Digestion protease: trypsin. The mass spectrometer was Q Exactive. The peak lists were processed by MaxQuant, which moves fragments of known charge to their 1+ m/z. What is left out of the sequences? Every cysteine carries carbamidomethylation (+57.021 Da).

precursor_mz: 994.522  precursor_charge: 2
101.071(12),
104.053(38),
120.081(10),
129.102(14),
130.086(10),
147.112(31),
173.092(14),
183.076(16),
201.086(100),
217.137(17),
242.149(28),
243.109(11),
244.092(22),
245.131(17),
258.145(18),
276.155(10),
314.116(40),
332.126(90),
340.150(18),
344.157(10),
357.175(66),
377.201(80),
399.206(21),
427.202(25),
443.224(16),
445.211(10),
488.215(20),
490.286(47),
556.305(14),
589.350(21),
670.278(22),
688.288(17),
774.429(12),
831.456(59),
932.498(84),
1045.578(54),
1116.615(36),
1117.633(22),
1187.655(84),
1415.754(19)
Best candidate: EAMLQDIAALTGGQVITEK
Confidence in the match: 0.99
Modifications: none | Molecular formula: C85H146N22O30S | Intensity explained: 92% | Backbone bonds with an ion: 16 of 18 | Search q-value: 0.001 | Precursor neutral mass: 1987.029 Da
Assignments: 147.112 y1 | 276.155 y2 | 377.201 y3 | 490.286 y4 | 589.350 y5 | 774.429 y7 | 831.456 y8 | 932.498 y9 | 1045.578 y10 | 1116.615 y11 | 1187.655 y12 | 1415.754 y14 | 201.086 b2 | 332.126 b3 | 445.211 b4 | 688.288 b6 | 129.102 y1-H2O | 130.086 y1-NH3 | 258.145 y2-H2O | 183.076 b2-H2O | 314.116 b3-H2O | 427.202 b4-H2O | 670.278 b6-H2O | 173.092 a2 | 217.137 internal ML-CO | 242.149 internal LQ | 243.109 internal GGQ | 244.092 internal QD | 245.131 internal ML | 344.157 internal TGGQ | 357.175 internal LQD | 488.215 internal MLQD | 101.071 imm. Q | 104.053 imm. M